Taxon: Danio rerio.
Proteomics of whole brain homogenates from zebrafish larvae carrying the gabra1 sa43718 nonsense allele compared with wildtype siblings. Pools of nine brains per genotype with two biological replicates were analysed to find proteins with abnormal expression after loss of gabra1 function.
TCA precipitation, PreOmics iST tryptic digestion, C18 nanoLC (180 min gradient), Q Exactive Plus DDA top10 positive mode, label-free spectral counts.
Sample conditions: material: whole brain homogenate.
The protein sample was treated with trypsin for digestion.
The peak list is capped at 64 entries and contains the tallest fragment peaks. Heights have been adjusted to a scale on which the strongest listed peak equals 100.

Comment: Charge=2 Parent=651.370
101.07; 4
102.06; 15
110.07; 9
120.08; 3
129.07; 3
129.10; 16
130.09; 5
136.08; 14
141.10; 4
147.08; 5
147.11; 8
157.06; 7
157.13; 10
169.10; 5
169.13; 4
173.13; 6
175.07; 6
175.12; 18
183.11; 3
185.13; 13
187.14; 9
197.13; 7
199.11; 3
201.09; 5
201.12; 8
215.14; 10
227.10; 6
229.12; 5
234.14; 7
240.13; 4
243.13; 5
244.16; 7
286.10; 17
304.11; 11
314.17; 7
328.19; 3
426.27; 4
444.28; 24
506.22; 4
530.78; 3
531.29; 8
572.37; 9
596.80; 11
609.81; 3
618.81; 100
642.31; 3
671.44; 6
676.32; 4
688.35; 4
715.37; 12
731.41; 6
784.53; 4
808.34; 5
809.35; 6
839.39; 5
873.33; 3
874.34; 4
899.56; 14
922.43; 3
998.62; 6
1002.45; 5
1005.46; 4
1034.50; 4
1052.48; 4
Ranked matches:
  SSEVDLVKPLSK 0.99
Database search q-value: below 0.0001; Source protein: Programmed cell death 6-interacting protein (pdcd6ip, A0A8M2B6D5); Position in protein: 12-23; Precursor neutral mass: 1300.725 Da; Residues whose order the peaks leave open: P9-L10
Peak identities: 102.06 -> imm. E, 129.10 -> y1-18, 130.09 -> y1-17, 147.08 -> a2, 147.11 -> y1, 157.06 -> b2-18, 175.07 -> b2, 234.14 -> y2, 286.10 -> b3-18, 304.11 -> b3, 328.19 -> internal-VDL, 426.27 -> y4-18, 444.28 -> y4, 572.37 -> y5, 671.44 -> y6, 784.53 -> y7, 899.56 -> y8, 998.62 -> y9